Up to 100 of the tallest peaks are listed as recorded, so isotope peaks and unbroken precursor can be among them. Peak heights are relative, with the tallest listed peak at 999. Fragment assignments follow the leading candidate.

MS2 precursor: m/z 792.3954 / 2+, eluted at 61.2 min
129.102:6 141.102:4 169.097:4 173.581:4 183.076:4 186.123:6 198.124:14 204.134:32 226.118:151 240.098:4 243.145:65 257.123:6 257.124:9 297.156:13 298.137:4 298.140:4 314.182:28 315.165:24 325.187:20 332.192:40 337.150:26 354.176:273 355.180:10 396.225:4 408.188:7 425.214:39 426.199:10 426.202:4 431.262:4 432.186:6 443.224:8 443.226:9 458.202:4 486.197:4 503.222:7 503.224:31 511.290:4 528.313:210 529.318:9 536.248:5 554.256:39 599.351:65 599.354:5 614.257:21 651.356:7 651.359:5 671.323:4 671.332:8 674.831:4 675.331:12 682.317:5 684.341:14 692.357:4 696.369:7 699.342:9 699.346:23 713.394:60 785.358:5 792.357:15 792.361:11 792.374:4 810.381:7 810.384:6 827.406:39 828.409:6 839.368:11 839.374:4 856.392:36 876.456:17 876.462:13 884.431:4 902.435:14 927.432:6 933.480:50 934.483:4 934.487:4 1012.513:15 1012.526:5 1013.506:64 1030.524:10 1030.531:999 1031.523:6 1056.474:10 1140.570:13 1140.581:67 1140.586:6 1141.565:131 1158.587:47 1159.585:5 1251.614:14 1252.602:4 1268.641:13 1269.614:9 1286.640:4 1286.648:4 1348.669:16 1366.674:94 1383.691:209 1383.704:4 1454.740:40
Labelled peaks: 204.13 y2 | 332.19 y3 | 431.26 y4 | 528.31 y5 | 599.35 y6 | 713.39 y7 | 876.46 y8 | 933.48 y9 | 1030.53 y10 | 1158.59 y11 | 1286.65 y12 | 1383.69 y13 | 692.36 y13²⁺ | 1454.74 y14 | 298.14 b3 | 426.20 b4 | 554.26 b5 | 1056.47 b10 | 1252.60 b12 | 129.10 y1-H2O | 186.12 y2-H2O | 314.18 y3-H2O | 315.17 y3-NH3 | 511.29 y5-NH3 | 696.37 y7-NH3 | 1013.51 y10-NH3 | 1141.57 y11-NH3 | 1269.61 y12-NH3 | 1366.67 y13-NH3 | 183.08 b2-H2O | 408.19 b4-H2O | 536.25 b5-H2O | 141.10 internal AP-CO | 169.10 internal AP | 198.12 internal PQ-CO | 226.12 internal PQ | 257.12 internal QQ | 297.16 internal APQ | 325.19 internal PVQ | 354.18 internal PQQ | 396.23 internal APVQ | 425.21 internal APQQ | 432.19 internal PGYN | 503.22 internal PGYNA | 355.18 internal PQQ M+1 | 529.32 y5 M+1 | 934.48 y9 M+1 | 934.49 y9 M+1 | 1159.59 y11 M+1
Top hit: [Acetyl]-SAPQQPGYNAPVQGK
Confidence: 0.99
Molecular formula: C69H106N20O23
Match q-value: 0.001
Measured neutral mass: 1582.776 Da

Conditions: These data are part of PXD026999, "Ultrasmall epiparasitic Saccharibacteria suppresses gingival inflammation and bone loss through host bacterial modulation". Organism: Schaalia odontolytica. Sample conditions: material: cell wall; medium: brain heart infusion (BHI) broth; time: 24 h growth; extract: mutanolysin-released cell wall proteins. Digestion of the proteins employed trypsin. MS instrument: Orbitrap Fusion.